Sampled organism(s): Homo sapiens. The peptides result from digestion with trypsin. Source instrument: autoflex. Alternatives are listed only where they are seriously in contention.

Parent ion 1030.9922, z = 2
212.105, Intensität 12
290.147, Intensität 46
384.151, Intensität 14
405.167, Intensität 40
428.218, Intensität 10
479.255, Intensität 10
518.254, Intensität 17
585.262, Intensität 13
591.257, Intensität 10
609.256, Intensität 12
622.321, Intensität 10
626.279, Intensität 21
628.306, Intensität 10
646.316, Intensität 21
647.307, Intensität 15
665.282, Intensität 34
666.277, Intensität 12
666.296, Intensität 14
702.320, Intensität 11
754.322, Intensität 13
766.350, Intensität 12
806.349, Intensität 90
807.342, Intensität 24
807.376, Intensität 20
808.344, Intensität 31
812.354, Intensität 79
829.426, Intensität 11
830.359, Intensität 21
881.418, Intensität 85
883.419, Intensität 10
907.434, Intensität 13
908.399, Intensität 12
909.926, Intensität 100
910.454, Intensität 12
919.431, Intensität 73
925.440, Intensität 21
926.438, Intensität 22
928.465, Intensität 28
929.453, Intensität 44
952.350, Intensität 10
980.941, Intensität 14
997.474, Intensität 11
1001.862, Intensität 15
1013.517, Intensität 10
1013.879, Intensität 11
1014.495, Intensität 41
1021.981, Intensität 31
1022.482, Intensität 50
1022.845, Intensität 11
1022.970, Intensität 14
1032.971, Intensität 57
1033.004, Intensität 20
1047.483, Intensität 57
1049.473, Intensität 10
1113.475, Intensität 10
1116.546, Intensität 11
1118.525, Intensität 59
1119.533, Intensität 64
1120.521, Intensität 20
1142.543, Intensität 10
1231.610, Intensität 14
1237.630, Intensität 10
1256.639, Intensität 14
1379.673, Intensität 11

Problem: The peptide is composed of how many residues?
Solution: A total of 18 residues.

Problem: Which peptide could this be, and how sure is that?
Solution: EIGPNDGFLAQLC[Carbamidomethyl]QLN[Deamidated]DR [99%]

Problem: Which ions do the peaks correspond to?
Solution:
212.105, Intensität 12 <int PN>
290.147, Intensität 46 <y2>
384.151, Intensität 14 <int GPND>
405.167, Intensität 40 <y3>
428.218, Intensität 10 <unknown>
479.255, Intensität 10 <unknown>
518.254, Intensität 17 <y4>
585.262, Intensität 13 <unknown>
591.257, Intensität 10 <unknown>
609.256, Intensität 12 <b6-NH3>
622.321, Intensität 10 <unknown>
626.279, Intensität 21 <b6>
628.306, Intensität 10 <y5-H2O>
646.316, Intensität 21 <y5>
647.307, Intensität 15 <unknown>
665.282, Intensität 34 <b7-H2O>
666.277, Intensität 12 <b7-NH3>
666.296, Intensität 14 <unknown>
702.320, Intensität 11 <unknown>
754.322, Intensität 13 <unknown>
766.350, Intensität 12 <unknown>
806.349, Intensität 90 <y6>
807.342, Intensität 24 <unknown>
807.376, Intensität 20 <unknown>
808.344, Intensität 31 <unknown>
812.354, Intensität 79 <b8-H2O>
829.426, Intensität 11 <unknown>
830.359, Intensität 21 <b8>
881.418, Intensität 85 <y15++>
883.419, Intensität 10 <unknown>
907.434, Intensität 13 <unknown>
908.399, Intensität 12 <unknown>
909.926, Intensität 100 <y16++>
910.454, Intensität 12 <unknown>
919.431, Intensität 73 <y7>
925.440, Intensität 21 <b9-H2O>
926.438, Intensität 22 <b9-NH3>
928.465, Intensität 28 <unknown>
929.453, Intensität 44 <unknown>
952.350, Intensität 10 <unknown>
980.941, Intensität 14 <unknown>
997.474, Intensität 11 <b10-NH3>
1001.862, Intensität 15 <unknown>
1013.517, Intensität 10 <unknown>
1013.879, Intensität 11 <unknown>
1014.495, Intensität 41 <b10>
1021.981, Intensität 31 <p-H2O++>
1022.482, Intensität 50 <p-NH3++>
1022.845, Intensität 11 <unknown>
1022.970, Intensität 14 <unknown>
1032.971, Intensität 57 <unknown>
1033.004, Intensität 20 <unknown>
1047.483, Intensität 57 <y8>
1049.473, Intensität 10 <unknown>
1113.475, Intensität 10 <unknown>
1116.546, Intensität 11 <unknown>
1118.525, Intensität 59 <y9>
1119.533, Intensität 64 <y9 M+1>
1120.521, Intensität 20 <unknown>
1142.543, Intensität 10 <b11>
1231.610, Intensität 14 <y10>
1237.630, Intensität 10 <b12-H2O>
1256.639, Intensität 14 <unknown>
1379.673, Intensität 11 <unknown>

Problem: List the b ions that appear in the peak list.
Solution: b6, b8, b10 and b11.